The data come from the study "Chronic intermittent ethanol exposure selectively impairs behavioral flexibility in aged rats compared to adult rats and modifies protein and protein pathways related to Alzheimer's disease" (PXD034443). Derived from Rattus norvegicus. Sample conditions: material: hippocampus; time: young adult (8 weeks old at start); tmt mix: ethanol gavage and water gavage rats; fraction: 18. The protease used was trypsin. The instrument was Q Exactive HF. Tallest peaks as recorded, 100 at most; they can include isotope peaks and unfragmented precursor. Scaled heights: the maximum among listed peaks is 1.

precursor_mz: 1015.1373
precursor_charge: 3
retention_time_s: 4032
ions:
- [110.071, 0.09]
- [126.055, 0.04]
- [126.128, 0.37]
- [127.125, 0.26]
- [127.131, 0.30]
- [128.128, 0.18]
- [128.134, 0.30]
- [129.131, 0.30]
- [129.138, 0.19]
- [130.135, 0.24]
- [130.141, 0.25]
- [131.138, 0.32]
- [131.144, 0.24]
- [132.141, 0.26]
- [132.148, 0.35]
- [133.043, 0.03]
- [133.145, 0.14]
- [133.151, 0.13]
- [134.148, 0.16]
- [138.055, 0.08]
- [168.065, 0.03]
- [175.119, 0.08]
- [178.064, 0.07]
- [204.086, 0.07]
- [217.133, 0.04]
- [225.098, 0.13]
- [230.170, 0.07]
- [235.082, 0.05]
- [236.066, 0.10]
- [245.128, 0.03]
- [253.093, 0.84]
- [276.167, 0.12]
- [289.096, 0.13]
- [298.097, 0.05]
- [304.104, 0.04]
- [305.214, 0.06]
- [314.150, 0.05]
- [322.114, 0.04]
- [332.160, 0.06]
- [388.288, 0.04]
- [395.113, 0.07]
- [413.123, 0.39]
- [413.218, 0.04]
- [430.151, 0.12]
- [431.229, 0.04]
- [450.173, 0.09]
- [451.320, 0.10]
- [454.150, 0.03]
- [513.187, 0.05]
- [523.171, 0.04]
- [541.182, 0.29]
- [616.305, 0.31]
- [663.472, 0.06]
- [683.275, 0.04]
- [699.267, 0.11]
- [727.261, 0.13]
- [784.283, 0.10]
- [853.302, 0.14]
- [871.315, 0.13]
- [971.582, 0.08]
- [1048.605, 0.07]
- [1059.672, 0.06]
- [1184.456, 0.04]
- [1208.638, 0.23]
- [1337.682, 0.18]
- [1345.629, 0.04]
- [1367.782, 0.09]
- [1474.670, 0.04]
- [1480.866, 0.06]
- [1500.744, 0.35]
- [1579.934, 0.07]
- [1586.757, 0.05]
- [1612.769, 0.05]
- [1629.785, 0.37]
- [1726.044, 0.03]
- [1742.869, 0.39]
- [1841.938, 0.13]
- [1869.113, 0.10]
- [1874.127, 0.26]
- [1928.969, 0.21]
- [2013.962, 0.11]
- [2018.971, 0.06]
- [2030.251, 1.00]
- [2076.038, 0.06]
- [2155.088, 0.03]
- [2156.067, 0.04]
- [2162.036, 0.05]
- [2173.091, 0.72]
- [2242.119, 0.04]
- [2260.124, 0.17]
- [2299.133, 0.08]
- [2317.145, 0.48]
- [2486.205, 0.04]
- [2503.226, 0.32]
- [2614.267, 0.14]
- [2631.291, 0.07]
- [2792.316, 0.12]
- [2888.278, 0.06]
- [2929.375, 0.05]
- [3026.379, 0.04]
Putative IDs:
#1 DHC[+57.0215]QWGSPFSVIEYEC[+57.0215]K[+304.2071]PNETR, very strong, 99%
Modified residues: carbamidomethylation on C3, carbamidomethylation on C16 and a TMTpro tag on K17
Molecular formula: C126[13C]7H196N34[15N]2O42S2
Theoretical neutral mass: 3042.3925 Da
Mass error: -0.8 ppm
Intensity explained: 77%
Backbone bonds with an ion: 18 of 21
Measured neutral mass: 3042.390 Da
Residues whose order the peaks leave open: D1-H2, P18-E20
Fragment ions:
  175.119 y1
  276.167 y2
  616.305 y5
  1048.605 y6
  1208.638 y7
  1337.682 y8
  1500.744 y9
  1629.785 y10
  1742.869 y11
  1841.938 y12
  1928.969 y13
  2076.038 y14
  2173.091 y15
  2260.124 y16
  2317.145 y17
  2503.226 y18
  2631.291 y19
  253.093 b2
  413.123 b3
  541.182 b4
  727.261 b5
  784.283 b6
  871.315 b7
  1612.769 y10-NH3
  2155.088 y15-H2O
  2242.119 y16-H2O
  2299.133 y17-H2O
  2486.205 y18-NH3
  2614.267 y19-NH3
  235.082 b2-H2O
  395.113 b3-H2O
  523.171 b4-H2O
  853.302 b7-H2O
  1184.456 b10-H2O
  225.098 a2
  513.187 a4
  699.267 a5
  217.133 int. PF-CO
  245.128 int. PF
  289.096 int. C[+57.0215]Q
  298.097 int. HC[+57.0215]
  314.150 int. SPF-H2O
  332.160 int. SPF
  431.229 int. PFSV
  110.071 imm(H)
  133.043 imm(C(cam))
  305.214 tag ion
  126.128 tag reporter
  127.125 tag reporter
  127.131 tag reporter
  128.128 tag reporter
  128.134 tag reporter
  129.131 tag reporter
  129.138 tag reporter
  130.135 tag reporter
  130.141 tag reporter
  131.138 tag reporter
  131.144 tag reporter
  132.141 tag reporter
  132.148 tag reporter
  133.145 tag reporter
  133.151 tag reporter
  134.148 tag reporter